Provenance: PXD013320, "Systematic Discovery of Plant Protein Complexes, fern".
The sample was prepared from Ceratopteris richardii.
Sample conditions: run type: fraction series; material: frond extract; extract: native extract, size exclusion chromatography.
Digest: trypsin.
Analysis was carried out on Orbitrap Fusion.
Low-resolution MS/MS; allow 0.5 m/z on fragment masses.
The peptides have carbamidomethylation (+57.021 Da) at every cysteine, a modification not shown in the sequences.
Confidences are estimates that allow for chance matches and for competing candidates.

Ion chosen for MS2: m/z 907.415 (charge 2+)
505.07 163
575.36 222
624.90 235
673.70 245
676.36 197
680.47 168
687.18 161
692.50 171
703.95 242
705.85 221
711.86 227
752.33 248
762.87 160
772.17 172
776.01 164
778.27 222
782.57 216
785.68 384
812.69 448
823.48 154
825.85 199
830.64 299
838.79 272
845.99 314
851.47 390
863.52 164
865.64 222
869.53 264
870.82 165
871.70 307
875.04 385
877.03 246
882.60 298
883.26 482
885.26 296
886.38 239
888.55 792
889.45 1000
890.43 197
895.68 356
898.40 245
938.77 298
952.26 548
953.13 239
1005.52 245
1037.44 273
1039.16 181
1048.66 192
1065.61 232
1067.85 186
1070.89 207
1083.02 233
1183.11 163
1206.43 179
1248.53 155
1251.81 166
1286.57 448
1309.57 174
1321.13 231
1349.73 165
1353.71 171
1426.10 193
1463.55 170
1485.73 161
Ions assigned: 575.36 [y5]; 703.95 [y6]; 851.47 [y7]; 952.26 [y8]; 687.18 [y6-NH3]; 898.40 [precursor-H2O(2+)]; 953.13 [y8 isotope]
Interpretation: FTEQGDALTFEGEVDR
Assignment confidence: 90%
Mods: none; Calculated monoisotopic mass: 1812.8166 Da; Matched intensity: 12%; Backbone bonds with an ion: 4 of 15; Neutral mass: 1812.815 Da; Order not shown by the fragments: F1-L8, G12-R16